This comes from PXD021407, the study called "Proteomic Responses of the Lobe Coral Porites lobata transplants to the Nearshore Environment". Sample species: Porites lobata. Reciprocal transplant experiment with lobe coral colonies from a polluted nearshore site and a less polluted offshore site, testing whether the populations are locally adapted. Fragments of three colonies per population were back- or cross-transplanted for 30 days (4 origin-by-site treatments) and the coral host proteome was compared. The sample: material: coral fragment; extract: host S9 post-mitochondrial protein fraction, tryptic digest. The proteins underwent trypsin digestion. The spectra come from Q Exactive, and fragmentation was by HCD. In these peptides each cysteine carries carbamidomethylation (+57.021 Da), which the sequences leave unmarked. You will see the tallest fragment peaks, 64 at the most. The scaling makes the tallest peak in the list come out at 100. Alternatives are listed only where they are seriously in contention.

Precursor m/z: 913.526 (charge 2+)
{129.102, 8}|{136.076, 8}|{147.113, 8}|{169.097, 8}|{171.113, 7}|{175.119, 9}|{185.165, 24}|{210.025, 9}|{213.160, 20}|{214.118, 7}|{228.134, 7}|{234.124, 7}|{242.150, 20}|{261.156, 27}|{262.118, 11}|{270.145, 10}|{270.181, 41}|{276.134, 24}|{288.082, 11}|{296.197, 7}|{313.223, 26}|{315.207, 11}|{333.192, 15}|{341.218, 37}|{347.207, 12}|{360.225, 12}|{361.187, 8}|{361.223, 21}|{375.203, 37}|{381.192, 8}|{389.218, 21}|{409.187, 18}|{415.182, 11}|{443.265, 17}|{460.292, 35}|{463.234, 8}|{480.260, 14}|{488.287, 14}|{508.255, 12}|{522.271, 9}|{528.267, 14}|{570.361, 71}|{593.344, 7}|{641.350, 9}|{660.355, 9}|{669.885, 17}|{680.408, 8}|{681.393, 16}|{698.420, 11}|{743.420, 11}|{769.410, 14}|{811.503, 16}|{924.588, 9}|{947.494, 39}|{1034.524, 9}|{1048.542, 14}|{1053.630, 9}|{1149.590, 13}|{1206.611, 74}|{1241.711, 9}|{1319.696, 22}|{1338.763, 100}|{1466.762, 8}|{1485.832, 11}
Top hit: VLGAFPSTEIIQPLVNK
Conf.: confident
Formula: C85H140N20O24 | Bond coverage: 13 of 16 | Neutral mass: 1825.037 Da
Annotated peaks: y12 (1338.763), y5 (570.361), b3 (270.181), b4 (341.218), a5 (460.292), y2 (261.156), a4 (313.223), internal-GAF (276.134), a2 (185.165), internal-LGAF (389.218), b2 (213.160), internal-IQ (242.150), y12++ (669.885), y7 (811.503), y6-NH3 (681.393), internal-PSTEI (528.267), b5 (488.287), y3 (360.225), y13++ (743.420), y13 (1485.832), y6 (698.420), internal-PSTE (415.182), y8 (924.588), internal-PSTEII (641.350), y11 (1241.711), y9 (1053.630), y1-H2O (129.102), y1 (147.113), internal-VN (214.118), internal-LG (171.113)